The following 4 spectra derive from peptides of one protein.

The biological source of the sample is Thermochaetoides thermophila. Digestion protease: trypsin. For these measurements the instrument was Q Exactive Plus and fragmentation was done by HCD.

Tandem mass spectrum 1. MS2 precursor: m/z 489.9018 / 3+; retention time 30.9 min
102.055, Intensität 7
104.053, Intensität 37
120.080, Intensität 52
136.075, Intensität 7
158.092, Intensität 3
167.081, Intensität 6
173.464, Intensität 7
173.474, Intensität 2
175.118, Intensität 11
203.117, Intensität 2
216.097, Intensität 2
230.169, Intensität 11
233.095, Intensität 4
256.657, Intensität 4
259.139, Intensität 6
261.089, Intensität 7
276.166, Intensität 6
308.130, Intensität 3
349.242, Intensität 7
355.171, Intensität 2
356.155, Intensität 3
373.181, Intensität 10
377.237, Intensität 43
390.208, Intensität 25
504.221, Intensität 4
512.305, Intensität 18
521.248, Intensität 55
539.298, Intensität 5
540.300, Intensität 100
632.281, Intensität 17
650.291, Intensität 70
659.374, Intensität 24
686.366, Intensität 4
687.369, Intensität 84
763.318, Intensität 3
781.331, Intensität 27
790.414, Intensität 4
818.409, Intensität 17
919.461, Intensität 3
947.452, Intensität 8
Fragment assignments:
540.300 b2
687.369 b3
650.291 y5
521.248 y4
120.080 imm(F)
377.237 b1
104.053 imm(M)
781.331 y6
390.208 y3
659.374 a3
512.305 a2
818.409 b4
632.281 y5-H2O
175.118 y1
230.169 cleaved tag
373.181 y3-NH3
947.452 b5
136.075 imm(Y)
102.055 imm(E)
349.242 a1
261.089 ME internal
276.166 y2
259.139 y2-NH3
790.414 a4
233.095 ME-CO internal
504.221 y4-NH3
919.461 a5
763.318 y6-H2O
158.092 y1-NH3
216.097 NT internal
Call: [TMT6plex]-FYFMEMNTR
Posterior probability: 99%

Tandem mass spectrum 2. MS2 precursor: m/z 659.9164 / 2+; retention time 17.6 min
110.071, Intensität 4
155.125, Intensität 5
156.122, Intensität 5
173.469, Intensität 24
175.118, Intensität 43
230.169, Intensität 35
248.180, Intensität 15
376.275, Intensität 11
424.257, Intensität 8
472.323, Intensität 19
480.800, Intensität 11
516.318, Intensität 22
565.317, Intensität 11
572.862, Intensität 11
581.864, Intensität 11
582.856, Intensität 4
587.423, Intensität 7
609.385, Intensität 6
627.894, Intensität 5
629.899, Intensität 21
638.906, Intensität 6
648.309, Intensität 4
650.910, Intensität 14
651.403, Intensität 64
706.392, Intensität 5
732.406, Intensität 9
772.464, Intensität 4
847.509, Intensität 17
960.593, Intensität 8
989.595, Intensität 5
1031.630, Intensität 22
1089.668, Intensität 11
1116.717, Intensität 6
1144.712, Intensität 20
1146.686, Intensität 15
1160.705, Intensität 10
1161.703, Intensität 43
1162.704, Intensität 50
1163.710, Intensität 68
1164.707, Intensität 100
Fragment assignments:
651.403 precursor-NH3++
175.118 y1
230.169 cleaved tag
1031.630 b5
516.318 b5++
1144.712 b6
472.323 y4
847.509 b3
650.910 precursor-H2O++
480.800 b4++
572.862 b6++
732.406 y6
960.593 b4
587.423 b1
1116.717 a6
Call: [TMT6plex]-K[TMT6plex]MELALR
Posterior probability: 95%

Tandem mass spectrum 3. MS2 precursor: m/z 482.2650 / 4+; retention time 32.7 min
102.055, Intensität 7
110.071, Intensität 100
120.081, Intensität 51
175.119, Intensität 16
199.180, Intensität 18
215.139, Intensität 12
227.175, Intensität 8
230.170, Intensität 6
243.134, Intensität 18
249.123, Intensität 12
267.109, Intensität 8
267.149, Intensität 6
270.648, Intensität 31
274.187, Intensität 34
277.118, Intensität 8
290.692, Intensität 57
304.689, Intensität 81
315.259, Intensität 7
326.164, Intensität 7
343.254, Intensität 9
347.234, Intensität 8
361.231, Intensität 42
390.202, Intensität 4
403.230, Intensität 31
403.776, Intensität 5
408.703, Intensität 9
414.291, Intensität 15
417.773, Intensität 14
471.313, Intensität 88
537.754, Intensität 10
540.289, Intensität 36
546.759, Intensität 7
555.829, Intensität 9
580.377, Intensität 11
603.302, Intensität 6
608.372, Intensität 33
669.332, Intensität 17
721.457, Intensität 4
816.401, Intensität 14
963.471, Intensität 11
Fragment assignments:
110.071 imm(H)
471.313 b3
304.689 b4++
120.081 imm(F)
361.231 b5++
540.289 y4
274.187 y2
608.372 b4
403.230 y3
270.648 y4++
199.180 LI-CO internal
243.134 IE internal
669.332 y5
175.119 y1
414.291 b2
816.401 y6
417.773 b6++
215.139 IE-CO internal
249.123 EF-CO internal
963.471 y7
580.377 a4
537.754 y8-H2O++
555.829 b8++
408.703 y6++
343.254 b1
277.118 EF internal
227.175 LI internal
267.109 EH internal
546.759 y8++
102.055 imm(E)
326.164 y5-H2O++
315.259 a1
603.302 y9++
230.170 cleaved tag
390.202 IEF internal
721.457 b5
Call: [TMT6plex]-IAGHLIEFFEHEVR
Posterior probability: 99%

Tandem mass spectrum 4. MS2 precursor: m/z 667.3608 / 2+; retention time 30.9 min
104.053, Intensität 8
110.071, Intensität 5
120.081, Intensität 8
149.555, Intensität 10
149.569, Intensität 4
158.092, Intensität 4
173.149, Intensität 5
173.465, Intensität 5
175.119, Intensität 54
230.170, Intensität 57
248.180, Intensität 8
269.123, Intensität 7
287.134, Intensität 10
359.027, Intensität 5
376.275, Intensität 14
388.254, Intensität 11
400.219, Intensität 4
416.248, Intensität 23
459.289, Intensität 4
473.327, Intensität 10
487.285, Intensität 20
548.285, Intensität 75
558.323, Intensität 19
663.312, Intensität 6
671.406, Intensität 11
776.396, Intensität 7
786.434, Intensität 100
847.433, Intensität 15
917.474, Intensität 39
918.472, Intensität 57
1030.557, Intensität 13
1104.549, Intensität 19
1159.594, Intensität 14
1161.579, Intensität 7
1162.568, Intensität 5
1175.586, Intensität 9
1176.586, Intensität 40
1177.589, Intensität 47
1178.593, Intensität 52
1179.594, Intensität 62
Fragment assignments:
786.434 b5
548.285 y4
230.170 cleaved tag
918.472 y8
175.119 y1
917.474 b6
416.248 b1
487.285 b2
558.323 b3
847.433 y7
1159.594 b8
1030.557 b7
388.254 a1
671.406 b4
287.134 y2-NH3
104.053 imm(M)
776.396 y6
663.312 y5
400.219 y3-NH3
158.092 y1-NH3
459.289 a2
Call: [TMT6plex]-WAALDMIER
Posterior probability: 99%

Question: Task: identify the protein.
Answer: Acetyl-CoA hydrolase (CTHT_0015140, G0S1X1, Chaetomium thermophilum).